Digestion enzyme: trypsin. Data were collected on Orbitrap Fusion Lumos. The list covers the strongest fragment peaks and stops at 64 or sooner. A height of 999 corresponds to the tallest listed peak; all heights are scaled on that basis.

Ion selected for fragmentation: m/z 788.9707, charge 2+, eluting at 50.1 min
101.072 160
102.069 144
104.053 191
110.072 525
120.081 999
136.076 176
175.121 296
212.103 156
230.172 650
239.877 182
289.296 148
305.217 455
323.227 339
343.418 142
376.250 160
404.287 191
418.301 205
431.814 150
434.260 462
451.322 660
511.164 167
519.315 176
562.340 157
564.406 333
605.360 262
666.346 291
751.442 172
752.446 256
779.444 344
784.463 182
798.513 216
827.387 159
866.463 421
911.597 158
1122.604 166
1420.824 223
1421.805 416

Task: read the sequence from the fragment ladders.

Given a precursor m/z of 788.9707 and a charge of 2+, the neutral mass equals 1575.927 Da.

Starting from water plus a proton (19.018), the y series reads from the C-terminus:
y1 451.322: +432.304 = K(+304.21)
y2 564.406: +113.084 = L/I
y4 798.513: +234.107 = a gap, perhaps A + Y, or F + S, or H + P
y5 911.597: +113.084 = L/I
Remainder from the last y ion to MH+: 665.34 = unidentified residues

In the b series, reading runs from the N-terminus and begins at a proton (1.007):
b1 434.260: +433.253 = E with the terminal +304.21
b3 666.346: +232.086 = a gap, perhaps M + T
b4 779.444: +113.098 = L/I
b5 866.463: +87.019 = S
From the last b ion to the whole peptide (MH+, less water): 692.46 = unidentified residues

The complement of y 564.406 lies 147.07 from b 866.463: F

Sequence with mass gaps: (tmtpro)-E<gap 232.086>LSFLK(tmtpro). L = Leu or Ile.

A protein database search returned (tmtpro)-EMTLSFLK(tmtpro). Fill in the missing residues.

232.086 Da is MT, whose residues add up to 232.088.
Whole peptide: calculated 1575.919 Da, measured 1575.927.

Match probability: 99%
Annotation: 120.081 is F immonium; 451.322 is y1; 434.260 is b1; 305.217 is intact tag; 866.463 is b5; 779.444 is b4; 564.406 is y2; 666.346 is b3; 798.513 is y4; 104.053 is M immonium; 751.442 is a4; 911.597 is y5